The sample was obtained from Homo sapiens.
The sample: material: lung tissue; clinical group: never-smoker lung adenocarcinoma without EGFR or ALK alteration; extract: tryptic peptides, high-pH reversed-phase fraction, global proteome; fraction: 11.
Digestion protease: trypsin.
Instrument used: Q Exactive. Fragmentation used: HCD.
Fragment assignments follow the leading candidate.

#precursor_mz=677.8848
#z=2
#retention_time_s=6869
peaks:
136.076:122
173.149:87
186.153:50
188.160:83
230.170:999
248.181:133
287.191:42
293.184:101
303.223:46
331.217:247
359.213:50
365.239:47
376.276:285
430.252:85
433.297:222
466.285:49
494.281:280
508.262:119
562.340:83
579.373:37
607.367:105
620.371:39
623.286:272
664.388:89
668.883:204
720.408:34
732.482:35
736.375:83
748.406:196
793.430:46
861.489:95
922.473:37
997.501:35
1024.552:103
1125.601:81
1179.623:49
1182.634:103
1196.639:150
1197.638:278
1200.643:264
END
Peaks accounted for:
136.076: immonium Y
230.170: intact tag
303.223: a(1)
331.217: b(1)
376.276: y(1)
433.297: y(2)
466.285: a(2)
494.281: b(2)
562.340: y(3)
579.373: a(3)
607.367: b(3)
664.388: b(4)
668.883: p-H2O 2+
748.406: y(5)
793.430: b(5)
861.489: y(6)
922.473: b(6)
1024.552: y(7)
First choice: (tmt)-TYLGEEGK(tmt) (0.99)
Error: +0.3 ppm
Bonds covered: 7 of 7
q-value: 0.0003
Measured neutral mass: 1353.755 Da